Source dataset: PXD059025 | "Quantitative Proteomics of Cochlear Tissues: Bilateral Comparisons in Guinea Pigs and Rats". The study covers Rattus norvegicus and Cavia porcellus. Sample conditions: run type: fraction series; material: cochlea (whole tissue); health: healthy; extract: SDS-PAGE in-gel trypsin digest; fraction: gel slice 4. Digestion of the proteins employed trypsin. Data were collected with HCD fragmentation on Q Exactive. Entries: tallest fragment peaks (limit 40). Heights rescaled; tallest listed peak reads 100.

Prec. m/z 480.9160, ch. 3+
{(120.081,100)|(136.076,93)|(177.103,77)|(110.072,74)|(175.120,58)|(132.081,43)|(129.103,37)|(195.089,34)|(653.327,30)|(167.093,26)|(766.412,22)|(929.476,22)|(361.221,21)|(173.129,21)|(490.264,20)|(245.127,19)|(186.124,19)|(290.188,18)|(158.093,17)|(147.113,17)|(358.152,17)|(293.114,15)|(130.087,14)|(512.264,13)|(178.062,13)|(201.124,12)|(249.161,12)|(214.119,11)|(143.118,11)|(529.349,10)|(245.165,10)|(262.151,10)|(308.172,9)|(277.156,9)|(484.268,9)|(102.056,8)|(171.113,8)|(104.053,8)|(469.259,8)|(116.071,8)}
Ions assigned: 175.12 [y1 +R], 262.15 [y2 +S], 361.22 [y3 +V], 490.26 [y4 +E], 653.33 [y5 +Y], 766.41 [y6 +L], 929.48 [y7 +Y], 512.26 [b4], 158.09 [y1-17], 245.13 [y2-17], 177.10 [a1], 290.19 [a2], 484.27 [a4], 143.12 [int. IG-28], 167.09 [int. GH-28], 171.11 [int. IG], 195.09 [int. GH], 249.16 [int. YL-28], 277.16 [int. YL], 293.11 [int. YE], 308.17 [int. IGH], 358.15 [int. GHY], 102.06 [imm E], 110.07 [imm H], 120.08 [imm F], 136.08 [imm Y]
Proposed peptide: (cam)-FIGHYLYEVSR (55%); or FIGH(cam)YLYEVSR (15%)
Neutral mass: 1439.726 Da